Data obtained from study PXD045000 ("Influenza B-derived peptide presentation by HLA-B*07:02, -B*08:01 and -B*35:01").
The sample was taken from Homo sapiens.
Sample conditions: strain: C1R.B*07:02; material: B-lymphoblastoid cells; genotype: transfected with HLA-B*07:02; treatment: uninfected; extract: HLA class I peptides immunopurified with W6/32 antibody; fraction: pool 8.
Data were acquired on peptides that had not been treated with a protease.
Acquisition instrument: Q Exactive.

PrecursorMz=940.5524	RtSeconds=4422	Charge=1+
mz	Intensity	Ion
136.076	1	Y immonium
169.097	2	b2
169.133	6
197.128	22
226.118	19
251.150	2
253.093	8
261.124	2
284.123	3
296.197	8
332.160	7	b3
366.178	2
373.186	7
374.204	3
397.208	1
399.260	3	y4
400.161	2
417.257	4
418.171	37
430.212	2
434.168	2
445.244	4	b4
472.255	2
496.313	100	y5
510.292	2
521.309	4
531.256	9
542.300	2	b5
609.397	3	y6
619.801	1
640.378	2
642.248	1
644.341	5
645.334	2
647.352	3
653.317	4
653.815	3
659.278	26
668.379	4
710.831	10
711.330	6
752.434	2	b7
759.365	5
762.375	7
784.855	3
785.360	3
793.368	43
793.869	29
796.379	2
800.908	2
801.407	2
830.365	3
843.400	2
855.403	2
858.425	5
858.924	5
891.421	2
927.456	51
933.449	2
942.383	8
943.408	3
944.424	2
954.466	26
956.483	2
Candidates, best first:
1. APYIPPLGL (98%)
Mods: none
Matched intensity: 23%
Cleavages seen: 5 of 8
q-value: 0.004
From protein: Uncharacterized protein C15orf39 (C15orf39, Q6ZRI6)
Location: 332-340